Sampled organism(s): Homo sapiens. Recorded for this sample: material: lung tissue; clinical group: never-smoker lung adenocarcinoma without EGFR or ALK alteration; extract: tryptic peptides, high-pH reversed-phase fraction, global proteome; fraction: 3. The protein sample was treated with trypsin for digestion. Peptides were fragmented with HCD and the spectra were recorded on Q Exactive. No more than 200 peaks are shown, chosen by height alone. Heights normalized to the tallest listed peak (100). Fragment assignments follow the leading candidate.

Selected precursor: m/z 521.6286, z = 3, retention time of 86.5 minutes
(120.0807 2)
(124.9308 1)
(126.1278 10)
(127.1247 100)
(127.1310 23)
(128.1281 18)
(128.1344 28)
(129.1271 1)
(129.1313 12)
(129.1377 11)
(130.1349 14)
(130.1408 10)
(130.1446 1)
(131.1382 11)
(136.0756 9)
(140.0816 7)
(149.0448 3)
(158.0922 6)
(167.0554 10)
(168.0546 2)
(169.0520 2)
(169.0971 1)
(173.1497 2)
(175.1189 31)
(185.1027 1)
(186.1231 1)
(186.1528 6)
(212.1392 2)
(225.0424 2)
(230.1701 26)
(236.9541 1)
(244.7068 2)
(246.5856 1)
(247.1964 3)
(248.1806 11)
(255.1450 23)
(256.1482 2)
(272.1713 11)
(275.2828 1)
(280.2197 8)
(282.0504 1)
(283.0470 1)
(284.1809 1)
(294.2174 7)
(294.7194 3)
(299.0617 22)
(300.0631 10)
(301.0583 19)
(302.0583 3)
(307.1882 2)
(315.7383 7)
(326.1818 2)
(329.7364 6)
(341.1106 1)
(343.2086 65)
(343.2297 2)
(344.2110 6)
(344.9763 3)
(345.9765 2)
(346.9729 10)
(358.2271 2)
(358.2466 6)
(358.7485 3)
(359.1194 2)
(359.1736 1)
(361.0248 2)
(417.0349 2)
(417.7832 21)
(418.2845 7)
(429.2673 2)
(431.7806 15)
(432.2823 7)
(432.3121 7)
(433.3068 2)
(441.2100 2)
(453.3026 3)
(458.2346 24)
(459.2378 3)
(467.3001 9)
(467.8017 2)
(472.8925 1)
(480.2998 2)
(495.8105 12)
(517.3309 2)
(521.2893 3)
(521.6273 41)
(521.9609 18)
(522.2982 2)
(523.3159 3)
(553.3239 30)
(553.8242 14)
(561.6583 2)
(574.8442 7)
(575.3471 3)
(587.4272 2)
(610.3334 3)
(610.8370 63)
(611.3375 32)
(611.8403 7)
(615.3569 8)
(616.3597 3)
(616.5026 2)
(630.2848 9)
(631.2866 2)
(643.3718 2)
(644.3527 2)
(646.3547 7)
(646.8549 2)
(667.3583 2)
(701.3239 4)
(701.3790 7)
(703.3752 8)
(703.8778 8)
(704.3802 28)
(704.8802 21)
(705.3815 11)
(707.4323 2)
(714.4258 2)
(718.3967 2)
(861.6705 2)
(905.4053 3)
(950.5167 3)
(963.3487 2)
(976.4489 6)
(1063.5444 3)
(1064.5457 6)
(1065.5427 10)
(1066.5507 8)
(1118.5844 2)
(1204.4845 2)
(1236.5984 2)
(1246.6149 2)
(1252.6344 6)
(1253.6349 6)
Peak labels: 120.0807 Imm-F, 126.1278 reporter ion, 127.1247 reporter ion, 127.1310 reporter ion, 128.1281 reporter ion, 128.1344 reporter ion, 129.1271 reporter ion, 129.1313 reporter ion, 129.1377 reporter ion, 130.1349 reporter ion, 130.1408 reporter ion, 130.1446 reporter ion, 131.1382 reporter ion, 158.0922 y1-NH3, 169.0971 int(AP), 175.1189 y1, 230.1701 cleaved tag, 255.1450 y2-NH3, 256.1482 y2-NH3 13C, 272.1713 y2, 294.2174 b1^2, 294.7194 b1^2 13C, 326.1818 y3-NH3, 329.7364 b2^2, 343.2086 y3, 344.2110 y3 13C, 358.2466 b3^2, 358.7485 b3^2 13C, 359.1194 int(AGDD), 431.7806 b4^2, 432.2823 b4^2 13C, 441.2100 y4-NH3, 458.2346 y4, 459.2378 y4 13C, 467.3001 b5^2, 467.8017 b5^2 13C, 495.8105 b6^2, 521.6273 precursor^3, 521.9609 precursor^3 13C, 522.2982 precursor^3 13C2, 553.3239 b7^2, 553.8242 b7^2 13C, 587.4272 b1, 610.8370 b8^2, 611.3375 b8^2 13C, 611.8403 b8^2 13C2, 630.2848 y6, 631.2866 y6 13C, 646.3547 b9^2, 646.8549 b9^2 13C, 701.3239 y7, 905.4053 y9, 976.4489 y10
Top candidate: [TMT6plex]-K[TMT6plex]AGFAGDDAPR (firm)
Formula: C63[13C]8H113N17[15N]2O20 | Calculated monoisotopic mass: 1561.8618 Da | Error: +1.4 ppm | Share of listed intensity explained: 66% | Bond coverage: 10 of 10 | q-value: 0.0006 | Termini: one end was not made by the enzyme | Residues the ladder does not order: none